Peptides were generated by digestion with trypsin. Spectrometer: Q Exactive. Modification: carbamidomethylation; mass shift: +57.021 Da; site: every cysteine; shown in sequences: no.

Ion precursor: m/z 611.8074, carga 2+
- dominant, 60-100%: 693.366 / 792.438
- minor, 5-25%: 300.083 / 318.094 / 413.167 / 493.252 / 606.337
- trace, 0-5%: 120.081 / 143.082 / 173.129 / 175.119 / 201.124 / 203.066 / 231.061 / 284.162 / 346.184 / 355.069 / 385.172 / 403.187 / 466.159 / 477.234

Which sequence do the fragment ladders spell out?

Precursor (2+) at m/z 611.8074: neutral mass 1221.600 Da.

y-ion series, C-terminus onward, starting at 19.018 (water plus a proton):
y1 175.119: +156.101 = R
y3 346.184: +171.065 = a gap that may be G + N (this step gives no order)
y4 493.252: +147.068 = F
y5 606.337: +113.085 = L/I
y6 693.366: +87.029 = S
y7 792.438: +99.072 = V
From the last y ion to the intact peptide (MH+): 430.17 = a gap that this step does not resolve

b ions in order from the N-terminus, measured from a proton (1.007):
b2 231.061: +230.054 = possibly D + D
b3 318.094: +87.033 = S

Across the two ladders, b 318.094 to the complement of y 792.438: 113.08 = L/I

Together the steps give [230.054 Da]SLVSLF[171.065 Da]R, with each open stretch written as its mass. L stands for leucine or isoleucine, which have the same mass.

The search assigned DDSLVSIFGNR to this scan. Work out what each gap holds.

230.054 = DD (calculated 230.054)
171.065 = GN (calculated 171.064)
Total: 1221.599 Da calculated, 1221.600 Da from the precursor.

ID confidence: firm, 99%
Ion assignments: imm F 120.081, internal SL-CO 173.129, y1 175.119, internal SL 201.124, a2 203.066, b2 231.061, b3-H2O 300.083, b3 318.094, y3 346.184, b4-H2O 413.167, y4 493.252, y5 606.337, y6 693.366, y7 792.438